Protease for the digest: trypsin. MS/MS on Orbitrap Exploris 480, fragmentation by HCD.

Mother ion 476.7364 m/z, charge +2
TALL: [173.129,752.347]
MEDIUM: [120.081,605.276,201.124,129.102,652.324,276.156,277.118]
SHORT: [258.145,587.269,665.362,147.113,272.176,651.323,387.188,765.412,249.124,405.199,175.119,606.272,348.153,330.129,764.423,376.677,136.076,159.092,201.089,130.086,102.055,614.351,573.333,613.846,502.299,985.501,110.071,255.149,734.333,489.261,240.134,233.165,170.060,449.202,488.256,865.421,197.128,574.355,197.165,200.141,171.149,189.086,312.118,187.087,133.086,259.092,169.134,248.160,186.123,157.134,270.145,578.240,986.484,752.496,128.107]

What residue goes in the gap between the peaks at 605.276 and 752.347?
The gap is 147.071, which matches phenylalanine (F), residue mass 147.068.

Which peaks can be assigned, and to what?
102.055	imm(E)
120.081	imm(F)
129.102	y1-H2O
130.086	y1-NH3
147.113	y1
173.129	a2
201.089	internal EA
201.124	b2
249.124	internal FE-CO
258.145	y2-H2O
259.092	internal EE
276.156	y2
277.118	internal FE
312.118	internal EAE-H2O
330.129	internal EAE
348.153	internal FEA
376.677	y6++
387.188	y3-H2O
405.199	y3
587.269	y5-H2O
605.276	y5
734.333	y6-H2O
752.347	y6

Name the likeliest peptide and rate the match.
SLFEAEEK
Certainty: firm, 99%

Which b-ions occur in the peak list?
b2.

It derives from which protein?
Proline--tRNA ligase (proS, F0RGD6, Cellulophaga lytica), residues 73 to 80.

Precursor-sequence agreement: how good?
With a calculated m/z of 476.7347, the error comes to +3.5 ppm.